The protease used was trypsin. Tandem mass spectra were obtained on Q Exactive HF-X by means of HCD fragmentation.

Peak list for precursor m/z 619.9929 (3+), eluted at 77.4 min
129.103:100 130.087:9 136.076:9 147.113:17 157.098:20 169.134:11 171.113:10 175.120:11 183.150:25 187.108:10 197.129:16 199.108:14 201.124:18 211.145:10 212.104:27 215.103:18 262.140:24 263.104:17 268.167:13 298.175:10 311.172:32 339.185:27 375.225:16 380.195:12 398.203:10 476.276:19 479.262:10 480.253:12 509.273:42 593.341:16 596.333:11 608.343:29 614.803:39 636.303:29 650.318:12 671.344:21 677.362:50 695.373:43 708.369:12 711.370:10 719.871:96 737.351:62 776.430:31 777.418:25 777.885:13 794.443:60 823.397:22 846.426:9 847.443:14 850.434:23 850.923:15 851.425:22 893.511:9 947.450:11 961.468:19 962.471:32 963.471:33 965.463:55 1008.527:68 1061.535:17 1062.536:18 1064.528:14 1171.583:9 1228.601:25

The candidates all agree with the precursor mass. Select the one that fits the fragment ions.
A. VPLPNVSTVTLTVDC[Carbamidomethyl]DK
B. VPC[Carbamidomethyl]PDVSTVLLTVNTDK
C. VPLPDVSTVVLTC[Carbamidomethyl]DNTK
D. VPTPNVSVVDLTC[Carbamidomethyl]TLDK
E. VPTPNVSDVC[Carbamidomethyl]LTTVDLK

Answer: D, VPTPNVSVVDLTC[Carbamidomethyl]TLDK. In terms of matched b and y ions, the counts are 3 for A, 3 for B, 2 for C, 16 for D and 7 for E.

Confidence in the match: 98%
Marked peaks:
* 129.103 = y1-H2O
* 130.087 = y1-NH3
* 147.113 = y1
* 169.134 = a2
* 171.113 = internal-PT-CO
* 187.108 = internal-VS
* 197.129 = b2
* 199.108 = internal-PT
* 212.104 = internal-PN
* 215.103 = internal-VD
* 262.140 = y2
* 298.175 = b3
* 311.172 = internal-PNV
* 375.225 = y3
* 398.203 = internal-PNVS
* 476.276 = y4
* 509.273 = b5
* 608.343 = b6
* 636.303 = y5
* 677.362 = b7-H2O
* 695.373 = b7
* 737.351 = y6
* 776.430 = b8-H2O
* 777.418 = b8-NH3
* 794.443 = b8
* 850.434 = y7
* 893.511 = b9
* 947.450 = y8-H2O
* 965.463 = y8
* 1064.528 = y9